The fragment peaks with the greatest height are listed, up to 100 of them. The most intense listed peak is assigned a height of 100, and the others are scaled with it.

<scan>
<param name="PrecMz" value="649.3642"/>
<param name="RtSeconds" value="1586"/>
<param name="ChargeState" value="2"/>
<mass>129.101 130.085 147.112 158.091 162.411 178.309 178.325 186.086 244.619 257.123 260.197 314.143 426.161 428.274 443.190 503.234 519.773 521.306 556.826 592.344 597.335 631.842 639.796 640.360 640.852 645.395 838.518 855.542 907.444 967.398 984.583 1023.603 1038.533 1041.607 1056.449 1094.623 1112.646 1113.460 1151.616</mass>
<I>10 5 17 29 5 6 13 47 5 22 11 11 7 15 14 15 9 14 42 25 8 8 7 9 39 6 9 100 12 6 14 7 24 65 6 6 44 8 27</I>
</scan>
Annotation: y(1) +K (147.112); y(2) +I (260.197); y(5) +RTQ (645.395); y(7) +PI (855.542); y(7)²⁺ (428.274); y(8) +E (984.583); y(9) +G (1041.607); y(9)²⁺ (521.306); y(10) +A (1112.646); y(10)²⁺ (556.826); y(11)²⁺ +A (592.344); b(2) +NA (186.086); b(3) +A (257.123); b(4) +G (314.143); b(5) +E (443.190); b(10) (1038.533); b(10)²⁺ (519.773); b(11) +I (1151.616); y(1)-H2O (129.101); y(1)-NH3 (130.085); y(7)-NH3 (838.518); y(9)-H2O (1023.603); y(10)-H2O (1094.623); b(5)-NH3 (426.161); a(2) (158.091); p-H2O²⁺ (640.360); p-NH3²⁺ (640.852)
Leading candidate: NAAGEPIRTQIK, high, 99%
Precursor mass error: -0.9 ppm; Share of listed intensity explained: 86%; Bonds covered: 8 of 11; From protein: FGENESH: predicted gene_2.465 protein (FGENESH: predicted gene_2.465, A0A0K3CA79); Location: 862-873; Organism: Rhodotorula toruloides; Order not fixed by the main ion series: P6-I7, R8-Q10

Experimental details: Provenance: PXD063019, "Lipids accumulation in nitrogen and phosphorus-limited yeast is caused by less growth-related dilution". Organisms in this study: Yarrowia lipolytica and Rhodotorula toruloides. Cryomilled cells lysed in SDS, reduced, NEM-alkylated, methanol-chloroform precipitated, UPS2 spiked, LysC/trypsin digested, medium-pH reverse-phase fractionated into 24 fractions; label-free DDA on nLC-1200 with Orbitrap Fusion Lumos, 90-min gradient. Sample conditions: strain: IFO0880; material: cells; method: label-free data-dependent acquisition, Orbitrap Fusion Lumos. Digestion of the proteins employed trypsin. Which fragmentation method? HCD.